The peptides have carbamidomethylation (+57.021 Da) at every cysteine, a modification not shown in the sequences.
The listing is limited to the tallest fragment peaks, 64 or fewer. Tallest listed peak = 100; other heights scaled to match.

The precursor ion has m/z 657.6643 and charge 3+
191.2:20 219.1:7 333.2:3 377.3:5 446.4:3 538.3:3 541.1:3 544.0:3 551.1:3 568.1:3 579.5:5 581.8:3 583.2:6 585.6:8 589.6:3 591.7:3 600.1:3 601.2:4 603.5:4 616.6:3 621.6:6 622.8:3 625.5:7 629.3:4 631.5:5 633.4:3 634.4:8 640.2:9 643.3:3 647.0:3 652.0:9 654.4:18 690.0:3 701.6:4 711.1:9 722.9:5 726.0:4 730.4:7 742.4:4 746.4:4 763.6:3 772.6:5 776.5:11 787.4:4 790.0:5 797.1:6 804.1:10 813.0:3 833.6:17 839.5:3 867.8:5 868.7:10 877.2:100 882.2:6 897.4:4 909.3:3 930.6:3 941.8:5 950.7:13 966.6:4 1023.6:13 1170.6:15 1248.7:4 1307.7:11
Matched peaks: a2 (191.2) | b2 (219.1) | y3 (377.3) | b5 (551.1) | y5 (633.4) | y16(3+) (634.4) | p-H2O(3+) (652.0) | y11(2+) (654.4) | y12(2+) (711.1) | y6 (746.4) | y13(2+) (776.5) | y14(2+) (833.6) | y15-NH3(2+) (868.7) | y15(2+) (877.2) | y16(2+) (950.7) | y8 (966.6) | y9 (1023.6) | y10 (1170.6) | y11 (1307.7)
Proposed sequence: AFSNMLHFGGYLQKTEK - 0.99
Formula: C90H135N23O25S; Calculated monoisotopic mass: 1969.9720 Da; Precursor error: -0.5 ppm; Precursor neutral mass: 1969.971 Da

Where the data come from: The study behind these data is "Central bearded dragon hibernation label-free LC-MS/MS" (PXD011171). The sample was obtained from Pogona vitticeps. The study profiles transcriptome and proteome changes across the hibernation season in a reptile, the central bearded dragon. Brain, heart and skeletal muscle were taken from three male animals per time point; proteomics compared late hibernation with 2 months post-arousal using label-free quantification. Protease used: trypsin. The instrument used was Orbitrap Fusion Lumos. MS2 resolution: low (0.5 m/z tolerance).